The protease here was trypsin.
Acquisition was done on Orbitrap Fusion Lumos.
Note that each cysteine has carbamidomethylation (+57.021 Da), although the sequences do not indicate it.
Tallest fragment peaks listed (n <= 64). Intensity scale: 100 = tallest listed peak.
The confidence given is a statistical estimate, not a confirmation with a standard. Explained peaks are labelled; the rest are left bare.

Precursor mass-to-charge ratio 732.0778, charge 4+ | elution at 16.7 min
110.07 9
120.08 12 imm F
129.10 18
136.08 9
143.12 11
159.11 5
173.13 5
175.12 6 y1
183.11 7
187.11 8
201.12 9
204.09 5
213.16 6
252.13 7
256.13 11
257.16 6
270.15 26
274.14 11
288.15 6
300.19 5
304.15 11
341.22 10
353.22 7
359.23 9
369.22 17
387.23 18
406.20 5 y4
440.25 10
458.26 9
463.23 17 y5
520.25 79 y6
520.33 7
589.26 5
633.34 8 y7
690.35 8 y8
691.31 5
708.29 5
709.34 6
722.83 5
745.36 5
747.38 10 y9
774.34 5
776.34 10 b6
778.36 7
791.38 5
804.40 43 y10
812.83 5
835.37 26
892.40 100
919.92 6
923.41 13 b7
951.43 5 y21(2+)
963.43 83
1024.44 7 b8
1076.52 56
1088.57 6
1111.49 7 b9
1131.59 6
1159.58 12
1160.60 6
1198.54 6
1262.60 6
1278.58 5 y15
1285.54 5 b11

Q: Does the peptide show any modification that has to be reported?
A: Yes. Mods: acetylation on the N-terminus and oxidation on M13.

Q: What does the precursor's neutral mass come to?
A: First m/z − 1.00728, then × 4: 2924.282 Da.

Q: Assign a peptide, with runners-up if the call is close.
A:
* (+42.01)-TTCSRQFTSSSSM(+15.99)KGSCGIGGGIGGGSSR - 0.99